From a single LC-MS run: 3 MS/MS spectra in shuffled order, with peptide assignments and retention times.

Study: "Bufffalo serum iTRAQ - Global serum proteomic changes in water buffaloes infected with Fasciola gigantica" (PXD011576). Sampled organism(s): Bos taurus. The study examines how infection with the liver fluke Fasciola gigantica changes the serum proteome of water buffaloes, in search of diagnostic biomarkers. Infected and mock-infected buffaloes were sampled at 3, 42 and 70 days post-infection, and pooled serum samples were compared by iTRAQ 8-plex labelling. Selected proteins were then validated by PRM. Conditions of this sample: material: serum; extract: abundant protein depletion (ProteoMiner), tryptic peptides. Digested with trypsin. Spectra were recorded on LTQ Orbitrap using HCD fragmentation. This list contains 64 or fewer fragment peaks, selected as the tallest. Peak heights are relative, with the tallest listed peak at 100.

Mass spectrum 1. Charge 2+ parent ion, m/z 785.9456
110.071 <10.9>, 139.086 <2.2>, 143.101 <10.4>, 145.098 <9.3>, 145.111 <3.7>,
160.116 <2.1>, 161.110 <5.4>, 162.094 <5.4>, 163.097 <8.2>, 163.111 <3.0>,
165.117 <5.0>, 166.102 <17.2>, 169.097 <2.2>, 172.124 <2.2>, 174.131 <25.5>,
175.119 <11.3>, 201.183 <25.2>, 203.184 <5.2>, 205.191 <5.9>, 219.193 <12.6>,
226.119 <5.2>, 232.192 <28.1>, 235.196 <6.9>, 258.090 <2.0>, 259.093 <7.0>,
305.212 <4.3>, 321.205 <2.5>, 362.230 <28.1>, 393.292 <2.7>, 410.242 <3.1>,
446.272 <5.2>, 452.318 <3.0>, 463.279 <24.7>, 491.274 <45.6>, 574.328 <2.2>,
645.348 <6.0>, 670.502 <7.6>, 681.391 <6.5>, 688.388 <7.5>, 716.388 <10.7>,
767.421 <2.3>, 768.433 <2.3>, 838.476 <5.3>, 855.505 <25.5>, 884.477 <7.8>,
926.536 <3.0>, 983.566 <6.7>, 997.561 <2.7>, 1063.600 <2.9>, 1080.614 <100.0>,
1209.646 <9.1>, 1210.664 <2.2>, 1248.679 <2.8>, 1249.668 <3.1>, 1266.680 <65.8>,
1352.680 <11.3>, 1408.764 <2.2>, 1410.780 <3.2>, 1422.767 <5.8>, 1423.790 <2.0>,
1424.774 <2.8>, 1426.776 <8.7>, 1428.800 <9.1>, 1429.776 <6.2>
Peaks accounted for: y1 +R (175.119), y4 +TGI (446.272), y5 +Q (574.328), y8 +PAI (855.505), y9 +A (926.536), y10 +G (983.566), y11 +P (1080.614), y12 +E (1209.646), b1 +[iTRAQ8plex]-G (362.230), b2 +E (491.274), b4 +PG (645.348), b5 +A (716.388), b7 +PA (884.477), b8 +I (997.561), y8-NH3 (838.476), y11-NH3 (1063.600), b11-NH3 (1266.680), a2 (463.279), a5 (688.388), internal-AP (169.097), internal-PGA (226.119), internal-PAIQ (410.242), cleaved tag (305.212)
First choice: [iTRAQ8plex]-GEPGAPAIQTGIR
Chance of being right: 99%
Eluted at 30.7 min

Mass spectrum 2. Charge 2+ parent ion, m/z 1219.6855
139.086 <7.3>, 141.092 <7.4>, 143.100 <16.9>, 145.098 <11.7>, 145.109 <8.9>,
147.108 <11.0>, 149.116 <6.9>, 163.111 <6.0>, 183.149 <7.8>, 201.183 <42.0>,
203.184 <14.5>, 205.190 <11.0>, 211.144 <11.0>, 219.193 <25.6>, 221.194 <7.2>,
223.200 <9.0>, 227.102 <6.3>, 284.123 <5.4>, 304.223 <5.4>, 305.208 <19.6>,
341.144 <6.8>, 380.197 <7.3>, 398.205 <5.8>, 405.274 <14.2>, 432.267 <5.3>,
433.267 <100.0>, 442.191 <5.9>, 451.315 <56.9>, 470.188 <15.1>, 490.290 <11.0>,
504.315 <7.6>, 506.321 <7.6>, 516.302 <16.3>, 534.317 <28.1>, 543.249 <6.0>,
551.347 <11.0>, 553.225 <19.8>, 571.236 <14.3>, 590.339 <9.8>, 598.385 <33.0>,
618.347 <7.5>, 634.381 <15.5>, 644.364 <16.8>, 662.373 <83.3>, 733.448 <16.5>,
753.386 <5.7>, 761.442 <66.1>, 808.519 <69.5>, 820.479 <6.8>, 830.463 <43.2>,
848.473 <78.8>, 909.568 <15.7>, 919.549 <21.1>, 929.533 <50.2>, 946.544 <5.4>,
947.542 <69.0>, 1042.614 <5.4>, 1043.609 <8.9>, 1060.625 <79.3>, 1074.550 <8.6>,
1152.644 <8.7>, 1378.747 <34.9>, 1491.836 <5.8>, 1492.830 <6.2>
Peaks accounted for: y1 +K[iTRAQ8plex] (451.315), y2 +F (598.385), y4 +PL (808.519), y5 +T (909.568), y8 +GGE (1152.644), y10 +PE (1378.747), y11 +L (1491.836), b1 +[iTRAQ8plex]-Q (433.267), b2 +T (534.317), b3 +Q (662.373), b4 +V (761.442), b5 +S (848.473), b6 +V (947.542), b7 +L (1060.625), b2-H2O (516.302), b3-H2O (644.364), b5-H2O (830.463), b6-H2O (929.533), b7-H2O (1042.614), a1 (405.274), a2 (506.321), a3 (634.381), a4 (733.448), a5 (820.479), a6 (919.549), internal-LP-CO (183.149), internal-LP (211.144), internal-PE (227.102), internal-PEG (284.123), internal-PEGG (341.144), internal-PEGGE (470.188), internal-PEGGET (571.236), cleaved tag (305.208), y11 isotope (1492.830)
First choice: [iTRAQ8plex]-QTQVSVLPEGGETPLFK[iTRAQ8plex]
Chance of being right: 99%
Eluted at 52.1 min

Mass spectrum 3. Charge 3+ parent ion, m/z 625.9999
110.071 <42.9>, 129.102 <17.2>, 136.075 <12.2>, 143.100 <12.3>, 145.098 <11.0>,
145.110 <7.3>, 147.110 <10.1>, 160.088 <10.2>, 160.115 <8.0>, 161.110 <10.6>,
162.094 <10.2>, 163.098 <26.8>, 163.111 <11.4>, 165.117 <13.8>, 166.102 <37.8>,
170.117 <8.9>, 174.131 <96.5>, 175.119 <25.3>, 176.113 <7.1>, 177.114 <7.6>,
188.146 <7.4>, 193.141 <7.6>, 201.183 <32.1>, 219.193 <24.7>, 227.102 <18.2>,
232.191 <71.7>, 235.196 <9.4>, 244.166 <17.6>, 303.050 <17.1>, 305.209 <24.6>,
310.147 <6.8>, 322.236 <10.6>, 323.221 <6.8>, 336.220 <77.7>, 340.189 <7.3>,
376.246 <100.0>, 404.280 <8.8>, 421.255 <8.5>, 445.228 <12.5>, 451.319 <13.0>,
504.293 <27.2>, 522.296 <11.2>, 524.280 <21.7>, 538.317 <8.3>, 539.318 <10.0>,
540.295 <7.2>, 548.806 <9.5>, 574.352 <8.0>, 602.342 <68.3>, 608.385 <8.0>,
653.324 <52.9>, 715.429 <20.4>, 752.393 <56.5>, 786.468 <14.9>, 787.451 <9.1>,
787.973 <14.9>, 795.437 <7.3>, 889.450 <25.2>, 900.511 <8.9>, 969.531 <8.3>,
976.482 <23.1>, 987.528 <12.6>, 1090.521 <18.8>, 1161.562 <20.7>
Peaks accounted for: y1 +R (175.119), y4 +YSV (524.280), y5 +E (653.324), y6 +V (752.393), y7 +H (889.450), y7²⁺ (445.228), y8 +S (976.482), y9 +N (1090.521), y10 +A (1161.562), b1 +[iTRAQ8plex]-A (376.246), b3 +PE (602.342), b4 +I (715.429), b5 +A (786.468), b6 +N (900.511), b7 +S (987.528), b7-H2O (969.531), a3 (574.352), internal-PE (227.102), internal-PEI (340.189), H immonium (110.071), Y immonium (136.075), cleaved tag (305.209)
First choice: [iTRAQ8plex]-APEIANSHVEYSVR
Chance of being right: 99%
Eluted at 35.6 min